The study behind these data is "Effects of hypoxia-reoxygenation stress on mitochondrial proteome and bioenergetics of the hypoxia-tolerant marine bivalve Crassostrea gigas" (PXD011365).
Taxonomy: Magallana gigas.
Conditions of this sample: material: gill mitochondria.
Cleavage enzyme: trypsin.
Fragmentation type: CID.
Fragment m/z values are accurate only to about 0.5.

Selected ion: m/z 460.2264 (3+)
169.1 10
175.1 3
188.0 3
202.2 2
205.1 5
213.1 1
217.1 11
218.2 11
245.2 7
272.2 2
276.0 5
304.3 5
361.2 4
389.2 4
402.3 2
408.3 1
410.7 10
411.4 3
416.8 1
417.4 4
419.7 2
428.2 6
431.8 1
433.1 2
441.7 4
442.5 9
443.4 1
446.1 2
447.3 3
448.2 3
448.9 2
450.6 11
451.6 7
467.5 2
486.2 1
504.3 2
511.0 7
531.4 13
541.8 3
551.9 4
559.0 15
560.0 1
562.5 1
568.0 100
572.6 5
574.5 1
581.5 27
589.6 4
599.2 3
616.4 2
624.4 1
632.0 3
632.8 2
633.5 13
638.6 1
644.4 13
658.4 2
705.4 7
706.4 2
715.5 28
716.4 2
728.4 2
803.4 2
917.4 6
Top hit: LMNSPDYPKDAK - 99%
PTMs: none
Theoretical neutral mass: 1377.6599 Da
Error: -1.8 ppm
Bonds covered: 7 of 11
Order not fixed by the main ion series: P5-D6, P8-D10, A11-K12
Explained peaks:
218.2: y2+
361.2: y6++
511.0: y9++
568.0: y10++
633.5: y11++
245.2: b2+
446.1: b4+
658.4: b6+
411.4: b7++
581.5: b10++
559.0: y10-H2O++
428.2: b4-H2O+
450.6: b8-H2O++
217.1: a2+